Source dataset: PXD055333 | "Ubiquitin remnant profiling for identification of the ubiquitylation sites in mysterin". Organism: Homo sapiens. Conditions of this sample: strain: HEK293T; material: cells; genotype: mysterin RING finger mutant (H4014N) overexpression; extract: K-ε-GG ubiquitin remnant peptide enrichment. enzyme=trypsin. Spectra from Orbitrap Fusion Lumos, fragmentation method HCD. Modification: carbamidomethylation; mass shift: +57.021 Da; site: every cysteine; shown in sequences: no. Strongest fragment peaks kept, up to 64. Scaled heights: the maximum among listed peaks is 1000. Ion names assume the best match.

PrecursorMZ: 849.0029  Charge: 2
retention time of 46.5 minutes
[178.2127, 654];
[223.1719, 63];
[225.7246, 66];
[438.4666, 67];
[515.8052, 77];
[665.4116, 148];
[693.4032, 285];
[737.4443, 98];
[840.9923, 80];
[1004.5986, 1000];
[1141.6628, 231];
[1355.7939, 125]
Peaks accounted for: 665.4116 a(5)+ | 693.4032 b(5)+ | 737.4443 y(7)+ | 1004.5986 y(10)+ | 1141.6628 y(11)+ | 1355.7939 y(13)+
Proposed peptide: VK(+114.04)TLHPAVHAGILAR - probable, 90%
Elemental formula: C76H129N25O19
Theoretical neutral mass: 1695.9897 Da
Backbone bonds with an ion: 4 of 14
Taxon: Homo sapiens
Neutral mass: 1695.991 Da